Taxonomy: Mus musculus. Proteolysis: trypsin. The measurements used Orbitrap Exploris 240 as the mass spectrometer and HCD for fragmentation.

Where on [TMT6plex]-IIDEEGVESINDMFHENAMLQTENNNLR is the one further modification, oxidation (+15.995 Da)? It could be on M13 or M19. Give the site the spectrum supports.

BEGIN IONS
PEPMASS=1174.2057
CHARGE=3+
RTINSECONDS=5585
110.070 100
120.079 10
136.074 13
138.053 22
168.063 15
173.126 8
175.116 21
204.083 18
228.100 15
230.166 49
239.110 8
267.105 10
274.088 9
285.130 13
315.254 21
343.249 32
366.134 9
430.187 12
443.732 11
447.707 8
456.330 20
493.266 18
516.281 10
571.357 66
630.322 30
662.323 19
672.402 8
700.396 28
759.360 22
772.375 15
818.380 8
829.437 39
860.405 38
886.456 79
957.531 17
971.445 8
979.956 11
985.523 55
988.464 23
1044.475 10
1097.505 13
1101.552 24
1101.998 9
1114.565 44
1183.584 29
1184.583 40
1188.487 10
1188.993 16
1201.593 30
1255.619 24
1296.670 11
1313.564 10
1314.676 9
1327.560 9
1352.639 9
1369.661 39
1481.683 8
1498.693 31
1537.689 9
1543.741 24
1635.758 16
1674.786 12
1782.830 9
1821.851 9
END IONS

ion(s): b15²⁺ at 979.956, b16²⁺ at 1044.475 and b13 at 1674.786 | fits: M19 | does not fit: M13. So it is M19: [TMT6plex]-IIDEEGVESINDMFHENAM[Oxidation]LQTENNNLR.

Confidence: 99%
What each peak is:
110.070 Imm-H
886.456 b6
571.357 b3
985.523 b7
230.166 tag ion
1114.565 b8
1184.583 y10-CH4SO
829.437 b5
1369.661 y12-CH4SO
860.405 y7
343.249 b1
1498.693 y13-CH4SO
630.322 y5
1201.593 b9
1183.584 b9-H2O
700.396 b4
1255.619 y11-CH4SO
1543.741 b12
1101.552 y9
988.464 y8
759.360 y6
175.116 y1
315.254 a1
456.330 b2
957.531 a7
1635.758 y14-CH4SO
285.130 int(FH)
1674.786 b13
430.187 int(SIND)
979.956 b15²⁺
1296.670 b10-H2O
1044.475 b16²⁺
120.079 Imm-F
267.105 int(HE)
516.281 y4
1821.851 b14
1314.676 b10
1782.830 y15-CH4SO
971.445 y8-NH3
239.110 int(HE-CO)
672.402 a4